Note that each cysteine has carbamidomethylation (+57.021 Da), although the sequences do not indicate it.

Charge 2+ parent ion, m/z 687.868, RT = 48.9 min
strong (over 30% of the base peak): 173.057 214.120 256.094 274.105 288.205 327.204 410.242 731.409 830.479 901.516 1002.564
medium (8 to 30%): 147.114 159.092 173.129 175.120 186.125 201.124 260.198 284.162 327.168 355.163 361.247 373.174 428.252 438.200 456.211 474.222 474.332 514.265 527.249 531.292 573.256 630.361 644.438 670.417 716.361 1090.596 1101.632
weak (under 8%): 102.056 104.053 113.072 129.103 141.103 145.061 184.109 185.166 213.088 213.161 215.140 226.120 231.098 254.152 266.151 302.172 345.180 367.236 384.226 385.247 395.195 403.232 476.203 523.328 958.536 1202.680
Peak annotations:
* 175.12 = y1 +R
* 288.21 = y2 +L
* 403.23 = y3 +D
* 531.29 = y4 +Q
* 630.36 = y5 +V
* 731.41 = y6 +T
* 830.48 = y7 +V
* 901.52 = y8 +A
* 1002.56 = y9 +T
* 1101.63 = y10 +V
* 1202.68 = y11 +T
* 173.06 = b1 +[+43.0058]-E
* 274.11 = b2 +T
* 373.17 = b3 +V
* 474.22 = b4 +T
* 514.27 = y4-NH3
* 256.09 = b2-H2O
* 355.16 = b3-H2O
* 456.21 = b4-H2O
* 527.25 = b5-H2O
* 145.06 = a1
* 345.18 = a3
* 173.13 = int. TV-CO
* 201.12 = int. TV
* 284.16 = int. TVT-H2O
* 302.17 = int. TVT
* 428.25 = int. VTVQ
* 102.06 = imm. E
Putative peptide: [+43.0058]-ETVTAVTVQDLR
How sure: confident
Mods: carbamylation on the N-terminus; Formula: C57H99N17O22; Bond coverage: 11 of 11; Protein match: Titin (TTN, Q8WZ42); Location: 30649-30660; Protein's organism: Homo sapiens; Precursor neutral mass: 1373.721 Da

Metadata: The analysed material came from Homo sapiens. The sample: clinical group: histologically normal; time: adult; material: heart; extract: basic reversed-phase peptide fractionation; method: basic reversed-phase fractionation, LTQ Orbitrap Velos; fraction: 20. Protease: trypsin. Peptide fragmentation: HCD.